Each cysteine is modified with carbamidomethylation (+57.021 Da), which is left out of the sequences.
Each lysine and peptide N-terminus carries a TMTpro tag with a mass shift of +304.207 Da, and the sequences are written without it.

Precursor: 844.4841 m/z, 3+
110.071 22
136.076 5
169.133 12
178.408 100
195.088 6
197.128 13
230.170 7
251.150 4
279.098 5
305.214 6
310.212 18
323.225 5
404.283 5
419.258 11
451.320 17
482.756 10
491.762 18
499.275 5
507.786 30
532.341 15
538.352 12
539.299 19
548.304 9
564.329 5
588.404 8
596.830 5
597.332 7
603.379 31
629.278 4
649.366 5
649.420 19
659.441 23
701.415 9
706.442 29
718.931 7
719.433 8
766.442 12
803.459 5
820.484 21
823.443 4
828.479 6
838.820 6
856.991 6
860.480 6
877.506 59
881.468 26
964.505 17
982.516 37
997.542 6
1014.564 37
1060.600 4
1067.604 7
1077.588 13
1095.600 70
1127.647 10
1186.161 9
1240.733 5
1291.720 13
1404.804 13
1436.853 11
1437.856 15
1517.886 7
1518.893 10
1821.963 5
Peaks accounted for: 1095.600: b(7) | 877.506: y(6) | 1014.564: y(7) | 982.516: b(6) | 603.379: b(3) | 507.786: y(7)²⁺ | 706.442: y(4) | 881.468: b(5) | 110.071: immonium H | 820.484: y(5) | 649.420: y(3) | 310.212: internal LPV | 964.505: b(6)-H2O | 451.320: y(1) | 532.341: b(2) | 1437.856: y(11) isotope | 1077.588: b(7)-H2O | 197.128: internal PV | 1291.720: b(9) | 1404.804: b(10) | 766.442: b(4) | 169.133: internal PV-CO | 1436.853: y(11) | 419.258: b(1) | 1127.647: y(8) | 1518.893: b(11) isotope | 719.433: y(11)²⁺ isotope | 718.931: y(11)²⁺ | 1067.604: a(7) | 1517.886: b(11) | 305.214: cleaved tag | 860.480: y(6)-NH3 | 838.820: p-NH3³⁺ | 195.088: internal HG | 997.542: y(7)-NH3 | 279.098: internal YD | 564.329: y(8)²⁺ | 1240.733: y(9) | 136.076: immonium Y | 803.459: y(5)-NH3 | 499.275: y(7)-NH3²⁺ | 251.150: internal IH
Peptide: NLAYDTLPVLIHGNGPTK (confident)
Modified residues: only the fixed ones
Elemental formula: C103[13C]14H189N25[15N]4O32
Calculated mass: 2530.4405 Da
Share of listed intensity explained: 71%
Backbone bonds with an ion: 15 of 17
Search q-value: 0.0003
Precursor neutral mass: 2530.430 Da
Residues whose order the peaks leave open: P8-V9, P16-T17

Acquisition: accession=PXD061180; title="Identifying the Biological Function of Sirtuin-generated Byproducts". Sample organism: Homo sapiens. Sample conditions: strain: HCT116; material: cell lysate; extract: soluble fraction after 48-58 °C heat gradient; multiplexed treatments: water control, O-acetyl-ADP-ribose, ADP-ribose, nicotinamide, NAD, AMP (1 mM each). enzyme=trypsin. Instrument: Orbitrap Fusion Lumos; fragmentation: HCD.